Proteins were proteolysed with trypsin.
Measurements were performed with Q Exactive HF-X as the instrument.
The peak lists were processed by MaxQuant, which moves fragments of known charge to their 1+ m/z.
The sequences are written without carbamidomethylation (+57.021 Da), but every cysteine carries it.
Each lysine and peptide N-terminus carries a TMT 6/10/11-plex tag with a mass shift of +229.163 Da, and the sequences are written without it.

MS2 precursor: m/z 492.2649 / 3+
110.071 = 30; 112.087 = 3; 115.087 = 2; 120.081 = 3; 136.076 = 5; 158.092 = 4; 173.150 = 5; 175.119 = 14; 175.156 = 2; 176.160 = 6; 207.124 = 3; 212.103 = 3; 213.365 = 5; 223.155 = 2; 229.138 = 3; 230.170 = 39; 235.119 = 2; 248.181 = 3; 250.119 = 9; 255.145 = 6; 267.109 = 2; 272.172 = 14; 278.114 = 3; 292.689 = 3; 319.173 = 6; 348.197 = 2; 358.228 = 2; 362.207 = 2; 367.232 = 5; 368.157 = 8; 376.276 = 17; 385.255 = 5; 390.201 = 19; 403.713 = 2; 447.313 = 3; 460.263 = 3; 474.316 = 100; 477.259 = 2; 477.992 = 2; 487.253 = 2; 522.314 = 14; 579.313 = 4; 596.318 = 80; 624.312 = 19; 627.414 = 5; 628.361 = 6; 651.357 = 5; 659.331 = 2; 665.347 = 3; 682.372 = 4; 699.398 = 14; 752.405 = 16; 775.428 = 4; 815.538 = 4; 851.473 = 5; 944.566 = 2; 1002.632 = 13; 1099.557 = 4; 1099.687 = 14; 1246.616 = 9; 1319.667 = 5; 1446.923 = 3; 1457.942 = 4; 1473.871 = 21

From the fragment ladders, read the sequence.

Precursor m/z = 492.2649, charge = 3+, neutral mass = 1473.773 Da.

y series, C-terminal end first, starting from the mass of water plus a proton (19.018):
y1 175.119: +156.101 = R
y2 272.172: +97.053 = P
y3 385.255: +113.083 = L/I
y4 522.314: +137.059 = H
y5 651.357: +129.043 = E
y6 752.405: +101.048 = T
y7 851.473: +99.068 = V
Subtract the last y ion from the whole peptide (MH+): 623.31 = unidentified residues

b series, N-terminal residue first, counted from a proton (1.007):
b1 390.201: +389.194 = C(+57.02) with the terminal +229.16
b2 487.253: +97.052 = P
b3 624.312: +137.059 = H

Match = CPHVTEHIPR, mass (calc.) = 1473.771 Da. These steps cannot tell L from I.

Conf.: almost certain
Ions assigned:
mz,ion
110.071,imm H
112.087,imm R-NH3
158.092,y1-NH3
175.119,y1
230.170,cleaved tag
255.145,y2-NH3
272.172,y2
362.207,a1
368.157,internal TEH
385.255,y3
390.201,b1
403.713,b5-H2O^2+
487.253,b2
522.314,y4
596.318,a3
624.312,b3
651.357,y5
752.405,y6
851.473,y7